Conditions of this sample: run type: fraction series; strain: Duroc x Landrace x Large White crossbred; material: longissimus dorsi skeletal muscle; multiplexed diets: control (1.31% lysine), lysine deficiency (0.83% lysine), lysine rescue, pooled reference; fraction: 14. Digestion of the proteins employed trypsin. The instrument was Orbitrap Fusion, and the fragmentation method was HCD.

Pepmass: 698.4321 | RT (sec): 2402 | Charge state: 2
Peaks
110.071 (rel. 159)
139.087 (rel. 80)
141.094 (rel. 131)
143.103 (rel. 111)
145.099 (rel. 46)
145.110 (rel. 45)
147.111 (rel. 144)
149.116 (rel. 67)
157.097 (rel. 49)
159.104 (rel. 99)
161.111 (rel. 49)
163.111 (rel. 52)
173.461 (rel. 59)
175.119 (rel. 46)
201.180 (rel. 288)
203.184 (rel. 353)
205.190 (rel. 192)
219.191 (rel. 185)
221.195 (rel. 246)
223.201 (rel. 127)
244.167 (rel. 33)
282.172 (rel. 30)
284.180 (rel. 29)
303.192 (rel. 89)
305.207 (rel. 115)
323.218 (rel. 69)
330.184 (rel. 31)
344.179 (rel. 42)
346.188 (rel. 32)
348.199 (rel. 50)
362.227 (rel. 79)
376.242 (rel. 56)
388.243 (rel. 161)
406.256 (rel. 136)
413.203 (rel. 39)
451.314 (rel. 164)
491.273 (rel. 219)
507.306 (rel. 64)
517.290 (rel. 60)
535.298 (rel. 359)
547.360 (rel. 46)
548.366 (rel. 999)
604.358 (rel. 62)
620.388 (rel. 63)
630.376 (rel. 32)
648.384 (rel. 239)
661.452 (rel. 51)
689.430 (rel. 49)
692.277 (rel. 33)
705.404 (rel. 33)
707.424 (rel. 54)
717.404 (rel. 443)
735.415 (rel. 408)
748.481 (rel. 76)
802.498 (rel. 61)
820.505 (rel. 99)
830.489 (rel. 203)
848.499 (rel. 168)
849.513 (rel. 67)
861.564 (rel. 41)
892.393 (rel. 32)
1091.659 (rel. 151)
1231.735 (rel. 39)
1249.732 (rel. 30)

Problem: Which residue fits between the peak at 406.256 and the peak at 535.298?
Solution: Gap: 129.042 | Match: glutamate (E) | Residue mass: 129.043

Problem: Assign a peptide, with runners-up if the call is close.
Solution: [+304.2054]-TELSIPK[+304.2054]
Conf.: 0.99
Could also be: none close

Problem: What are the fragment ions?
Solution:
cleaved tag: 305.207
b1: 406.256
y1: 451.314
a2: 507.306
b2-H2O: 517.290
b2: 535.298
y2: 548.366
a3: 620.388
b3-H2O: 630.376
b3: 648.384
y3: 661.452
prec-H2O^2+: 689.430
b4-H2O: 717.404
b4: 735.415
y4: 748.481
a5: 820.505
b5-H2O: 830.489
b5: 848.499
y5: 861.564

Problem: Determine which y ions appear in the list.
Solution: y1, y2, y3, y4 and y5.

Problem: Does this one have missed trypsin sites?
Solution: None.

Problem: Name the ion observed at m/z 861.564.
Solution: At m/z 861.564: y5, corresponding to the last 5 residues (LSIPK), charge 1+.

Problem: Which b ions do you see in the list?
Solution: b1, b2, b3, b4 and b5.